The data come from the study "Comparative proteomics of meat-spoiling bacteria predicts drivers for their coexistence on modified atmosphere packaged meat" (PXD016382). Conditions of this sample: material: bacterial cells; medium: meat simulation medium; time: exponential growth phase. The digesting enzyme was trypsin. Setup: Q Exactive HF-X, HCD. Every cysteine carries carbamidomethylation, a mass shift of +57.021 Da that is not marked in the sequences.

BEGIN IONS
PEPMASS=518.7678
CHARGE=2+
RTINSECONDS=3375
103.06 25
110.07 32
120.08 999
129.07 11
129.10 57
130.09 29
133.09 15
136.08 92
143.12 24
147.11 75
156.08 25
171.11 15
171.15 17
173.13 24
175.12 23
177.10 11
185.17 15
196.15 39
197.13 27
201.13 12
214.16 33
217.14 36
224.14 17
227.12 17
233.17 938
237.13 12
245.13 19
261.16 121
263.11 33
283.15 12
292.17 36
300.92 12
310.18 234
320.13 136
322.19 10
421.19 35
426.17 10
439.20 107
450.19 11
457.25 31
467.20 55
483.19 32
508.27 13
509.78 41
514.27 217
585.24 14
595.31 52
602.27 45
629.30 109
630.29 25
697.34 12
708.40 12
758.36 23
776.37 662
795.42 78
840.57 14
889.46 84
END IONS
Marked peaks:
147.11: y1
310.18: y2
457.25: y3
514.27: y4
629.30: y5
776.37: y6
889.46: y7
261.16: b2
129.10: y1-H2O
130.09: y1-NH3
292.17: y2-H2O
758.36: y6-H2O
233.17: a2
263.11: int FD
320.13: int FDG
467.20: int FDGF
483.19: int DGFY
120.08: immonium F
136.08: immonium Y
Top candidate: FIFDGFYK, probability 99%
Chemical formula: C54H69N9O12; Calculated monoisotopic mass: 1035.5066 Da; Bond coverage: 7 of 7; From protein: DUF4865 family protein (RAK27_02140, A0AAW9K211); Residues: 67-74; Neutral mass: 1035.521 Da; Residues the ladder does not order: none